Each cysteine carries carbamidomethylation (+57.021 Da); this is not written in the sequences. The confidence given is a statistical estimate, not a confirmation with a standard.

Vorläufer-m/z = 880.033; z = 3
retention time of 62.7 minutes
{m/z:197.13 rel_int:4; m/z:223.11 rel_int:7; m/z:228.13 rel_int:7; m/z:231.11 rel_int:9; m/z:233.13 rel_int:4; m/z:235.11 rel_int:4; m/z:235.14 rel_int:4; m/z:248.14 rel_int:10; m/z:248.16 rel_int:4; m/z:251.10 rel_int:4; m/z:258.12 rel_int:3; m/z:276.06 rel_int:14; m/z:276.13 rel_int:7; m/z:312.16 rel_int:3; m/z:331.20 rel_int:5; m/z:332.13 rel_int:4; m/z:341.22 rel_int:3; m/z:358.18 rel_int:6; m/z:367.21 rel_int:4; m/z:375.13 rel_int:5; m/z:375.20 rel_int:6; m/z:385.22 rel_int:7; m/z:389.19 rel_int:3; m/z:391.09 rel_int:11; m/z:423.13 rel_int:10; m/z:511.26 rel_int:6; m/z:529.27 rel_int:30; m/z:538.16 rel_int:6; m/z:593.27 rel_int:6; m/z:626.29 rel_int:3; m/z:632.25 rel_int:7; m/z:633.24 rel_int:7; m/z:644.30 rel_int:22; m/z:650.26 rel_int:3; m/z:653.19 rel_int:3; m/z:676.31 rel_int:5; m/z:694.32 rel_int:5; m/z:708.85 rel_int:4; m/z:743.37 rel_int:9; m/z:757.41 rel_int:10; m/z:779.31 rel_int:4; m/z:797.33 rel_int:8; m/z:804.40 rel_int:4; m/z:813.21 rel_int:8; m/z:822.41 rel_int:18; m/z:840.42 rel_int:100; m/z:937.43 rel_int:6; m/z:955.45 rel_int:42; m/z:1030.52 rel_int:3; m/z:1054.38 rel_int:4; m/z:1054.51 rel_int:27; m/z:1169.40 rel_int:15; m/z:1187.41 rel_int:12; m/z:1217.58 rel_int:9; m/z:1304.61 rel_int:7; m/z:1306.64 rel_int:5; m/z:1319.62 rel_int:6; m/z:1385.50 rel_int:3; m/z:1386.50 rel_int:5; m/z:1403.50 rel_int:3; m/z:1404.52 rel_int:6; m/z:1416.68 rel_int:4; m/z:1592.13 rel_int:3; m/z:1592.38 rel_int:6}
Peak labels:
y2 248.16
y3 385.22
y5 529.27
y6 644.30
y7 743.37
y8 840.42
y9 955.45
y10 1054.51
y11 1217.58
y12 1304.61
b2 276.13
b3 375.20
b5 650.26
b6 797.33
b9 1187.41
y3-H2O 367.21
y5-H2O 511.26
y6-H2O 626.29
y8-H2O 822.41
y9-H2O 937.43
b2-H2O 258.12
b3-NH3 358.18
b5-H2O 632.25
b5-NH3 633.24
b6-H2O 779.31
b8-H2O 1054.38
b9-H2O 1169.40
b11-H2O 1403.50
a2 248.14
int(PV) 197.13
int(SY-CO) 223.11
int(FS) 235.11
int(SY) 251.10
int(CD) 276.06
int(VDP) 312.16
int(VCD) 375.13
int(CDD) 391.09
int(CDF) 423.13
int(DFCD) 538.16
int(PVDGSH) 593.27
Matches: {"QFVCDFCDDFSYVDPVDGSHTK": "99%"}
Formula: C115H160N28O40S2; Theoretical neutral mass: 2637.0788 Da; Cleavages seen: 15 of 21; Neutral mass: 2637.077 Da

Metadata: The sample comes from Schistosoma mansoni. Conditions of this sample: material: esophageal fragment; time: adult, 45 days after mouse infection. Enzyme used for proteolysis: trypsin.